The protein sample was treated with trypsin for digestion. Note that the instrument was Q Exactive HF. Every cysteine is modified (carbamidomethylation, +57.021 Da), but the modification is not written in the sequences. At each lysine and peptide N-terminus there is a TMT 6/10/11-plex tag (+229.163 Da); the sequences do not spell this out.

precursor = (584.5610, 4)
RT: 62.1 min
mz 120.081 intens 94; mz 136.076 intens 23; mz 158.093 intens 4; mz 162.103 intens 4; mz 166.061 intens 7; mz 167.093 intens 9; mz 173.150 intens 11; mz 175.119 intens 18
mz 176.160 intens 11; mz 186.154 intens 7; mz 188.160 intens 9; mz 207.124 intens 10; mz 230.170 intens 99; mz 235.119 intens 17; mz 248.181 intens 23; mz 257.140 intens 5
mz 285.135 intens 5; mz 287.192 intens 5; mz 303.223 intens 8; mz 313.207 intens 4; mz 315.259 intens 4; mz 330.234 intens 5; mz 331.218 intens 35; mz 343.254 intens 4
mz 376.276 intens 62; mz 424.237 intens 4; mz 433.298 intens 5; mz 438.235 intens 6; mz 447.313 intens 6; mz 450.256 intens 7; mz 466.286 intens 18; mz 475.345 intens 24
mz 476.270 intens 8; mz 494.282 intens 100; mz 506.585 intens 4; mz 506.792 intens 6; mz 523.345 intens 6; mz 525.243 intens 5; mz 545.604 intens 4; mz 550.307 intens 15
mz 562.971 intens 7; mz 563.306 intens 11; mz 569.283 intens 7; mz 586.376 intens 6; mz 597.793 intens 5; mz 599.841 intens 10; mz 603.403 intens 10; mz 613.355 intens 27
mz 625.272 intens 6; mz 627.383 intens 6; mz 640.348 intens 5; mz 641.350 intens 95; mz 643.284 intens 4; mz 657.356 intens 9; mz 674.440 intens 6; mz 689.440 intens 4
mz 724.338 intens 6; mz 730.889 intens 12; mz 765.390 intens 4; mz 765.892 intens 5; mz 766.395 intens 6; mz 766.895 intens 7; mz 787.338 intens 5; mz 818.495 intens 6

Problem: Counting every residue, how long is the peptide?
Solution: Number of residues: 17.

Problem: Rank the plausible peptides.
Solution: TYFPHFDVSHGSAQVKG
Estimated confidence: 99%
Other contenders: none found

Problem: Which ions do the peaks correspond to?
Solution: 494.282 b2, 230.170 cleaved tag, 641.350 b3, 120.081 immonium F, 331.218 b1, 613.355 a3, 136.076 immonium Y, 466.286 a2, 235.119 internal PH, 550.307 y9++, 730.889 y12++, 207.124 internal PH-CO, 599.841 y10++, 657.356 y11++, 303.223 a1, 476.270 b2-H2O, 569.283 b7++, 506.792 y8++, 818.495 y6, 438.235 b5++, 257.140 internal HF-CO, 285.135 internal HF, 433.298 y2, 506.585 b11+++

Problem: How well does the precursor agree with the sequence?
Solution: We calculate m/z 584.5613, so the error is -0.6 ppm.

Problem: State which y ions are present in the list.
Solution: y2, y6, y8, y9, y10, y11 and y12.

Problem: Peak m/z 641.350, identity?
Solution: At m/z 641.350 the ion is b3, which denotes the first 3 residues (TYF), charge 1+.

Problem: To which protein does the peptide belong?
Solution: Hemoglobin subunit alpha (Hba, P01942), residues 42 to 58 (other genes whose proteins hold it: 8).